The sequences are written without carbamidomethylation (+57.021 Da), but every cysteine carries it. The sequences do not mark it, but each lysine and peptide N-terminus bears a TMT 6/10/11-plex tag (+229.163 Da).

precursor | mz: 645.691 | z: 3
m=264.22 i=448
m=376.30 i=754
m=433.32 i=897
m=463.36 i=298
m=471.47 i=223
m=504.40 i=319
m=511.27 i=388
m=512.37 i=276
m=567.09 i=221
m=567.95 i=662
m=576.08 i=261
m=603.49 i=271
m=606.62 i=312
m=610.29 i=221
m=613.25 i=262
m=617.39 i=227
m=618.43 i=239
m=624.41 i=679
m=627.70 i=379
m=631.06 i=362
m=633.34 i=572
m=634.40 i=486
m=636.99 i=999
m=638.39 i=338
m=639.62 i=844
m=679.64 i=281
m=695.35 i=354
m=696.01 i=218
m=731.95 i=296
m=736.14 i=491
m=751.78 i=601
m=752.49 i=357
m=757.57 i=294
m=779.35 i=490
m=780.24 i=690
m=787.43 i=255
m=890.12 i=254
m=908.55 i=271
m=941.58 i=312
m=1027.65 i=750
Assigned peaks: y2 433.32, y1 376.30, b13++ 780.24, b12++ 751.78, b11++ 695.35, b7 941.58, b5 757.57, y4 603.49, y13-H2O++ 787.43, b7++ 471.47, y11++ 696.01
Proposed sequence: NNSVILADEM(ox)GLGK
Match confidence: very likely
Not ruled out: none found
Calculated monoisotopic mass: 1934.0549 Da; Share of listed intensity explained: 29%; Bond coverage: 7 of 13; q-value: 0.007; Taxon: Homo sapiens; Order not fixed by the main ion series: N1-S3, V4-I5, L6-A7, D8-M10

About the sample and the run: Taxonomy: Homo sapiens. Proteins were cut into peptides with trypsin. The mass spectrometer used was Orbitrap Fusion Lumos, with CID as the fragmentation method. Low-resolution MS/MS; allow 0.5 m/z on fragment masses.